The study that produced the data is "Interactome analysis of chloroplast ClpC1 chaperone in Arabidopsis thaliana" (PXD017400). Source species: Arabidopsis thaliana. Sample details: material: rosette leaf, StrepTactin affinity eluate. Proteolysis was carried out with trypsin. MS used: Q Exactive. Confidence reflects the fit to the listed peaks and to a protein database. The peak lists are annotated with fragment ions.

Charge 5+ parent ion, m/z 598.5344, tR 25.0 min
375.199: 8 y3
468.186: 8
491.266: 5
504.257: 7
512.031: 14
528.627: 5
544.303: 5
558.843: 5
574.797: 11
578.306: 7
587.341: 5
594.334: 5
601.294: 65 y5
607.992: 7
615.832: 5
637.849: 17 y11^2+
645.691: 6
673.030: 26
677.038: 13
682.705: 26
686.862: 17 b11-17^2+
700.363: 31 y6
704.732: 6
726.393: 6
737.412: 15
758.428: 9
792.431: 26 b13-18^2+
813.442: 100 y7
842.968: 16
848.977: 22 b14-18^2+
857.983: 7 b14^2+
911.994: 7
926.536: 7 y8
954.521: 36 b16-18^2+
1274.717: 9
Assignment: QLEDLQIQRQHVIIPNHILVPEAER (probable)
Chemical formula: C132H218N40O39; Monoisotopic mass: 2987.6305 Da; Error: +1.7 ppm; Matched intensity: 60%; Bonds covered: 6 of 24; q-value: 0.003